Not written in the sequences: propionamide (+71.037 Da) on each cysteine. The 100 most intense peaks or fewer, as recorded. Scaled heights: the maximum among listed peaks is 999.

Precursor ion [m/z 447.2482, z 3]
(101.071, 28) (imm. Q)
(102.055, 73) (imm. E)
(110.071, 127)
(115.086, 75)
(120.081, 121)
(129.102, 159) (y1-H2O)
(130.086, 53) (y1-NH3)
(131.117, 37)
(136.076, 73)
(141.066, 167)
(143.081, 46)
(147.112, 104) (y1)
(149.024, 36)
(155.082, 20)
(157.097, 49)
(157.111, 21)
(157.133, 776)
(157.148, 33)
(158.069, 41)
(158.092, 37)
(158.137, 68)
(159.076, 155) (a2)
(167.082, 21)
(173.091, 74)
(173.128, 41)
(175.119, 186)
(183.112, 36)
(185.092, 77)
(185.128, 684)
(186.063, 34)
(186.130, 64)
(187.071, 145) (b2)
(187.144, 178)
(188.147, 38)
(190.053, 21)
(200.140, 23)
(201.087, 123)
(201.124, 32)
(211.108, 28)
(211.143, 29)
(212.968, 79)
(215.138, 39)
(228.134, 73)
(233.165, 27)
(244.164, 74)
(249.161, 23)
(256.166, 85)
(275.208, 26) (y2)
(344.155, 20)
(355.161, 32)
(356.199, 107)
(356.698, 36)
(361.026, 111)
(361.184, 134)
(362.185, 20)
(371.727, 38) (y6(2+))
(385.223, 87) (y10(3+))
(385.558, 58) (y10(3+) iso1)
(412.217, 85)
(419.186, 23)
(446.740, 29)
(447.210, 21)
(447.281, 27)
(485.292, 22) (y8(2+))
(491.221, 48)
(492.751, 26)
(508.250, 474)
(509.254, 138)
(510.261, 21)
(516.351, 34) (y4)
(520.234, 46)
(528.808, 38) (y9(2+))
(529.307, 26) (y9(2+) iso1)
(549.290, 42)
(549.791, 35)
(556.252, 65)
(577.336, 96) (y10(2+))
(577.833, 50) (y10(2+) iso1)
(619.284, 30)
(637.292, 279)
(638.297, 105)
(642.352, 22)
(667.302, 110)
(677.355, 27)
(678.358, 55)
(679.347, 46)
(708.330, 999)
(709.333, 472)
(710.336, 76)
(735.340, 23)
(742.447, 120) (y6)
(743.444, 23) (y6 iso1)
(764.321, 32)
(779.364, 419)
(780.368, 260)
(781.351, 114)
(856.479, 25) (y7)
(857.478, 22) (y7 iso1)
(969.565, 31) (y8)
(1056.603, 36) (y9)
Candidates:
- ADPSLNPEQLKK	highly likely
Matched intensity: 15%; Cleavages seen: 8 of 11; Stretches of unproven order: A1-D2, P7-E8, Q9-L10
Probably mixed in: LAAEFGER (2+), giving 175.119 y1, 185.128 b2, 256.166 b3, 361.184 y3, 508.250 y4, 637.292 y5, 708.330 y6, 779.364 y7

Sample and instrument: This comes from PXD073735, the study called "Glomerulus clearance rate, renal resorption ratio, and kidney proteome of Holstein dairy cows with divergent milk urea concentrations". Sample: Bos taurus. Conditions of this sample: strain: German Holstein; material: kidney cortex and medulla; medium: total mixed ration, 15% crude protein. Proteolysis was carried out with trypsin. Measured on Q Exactive HF.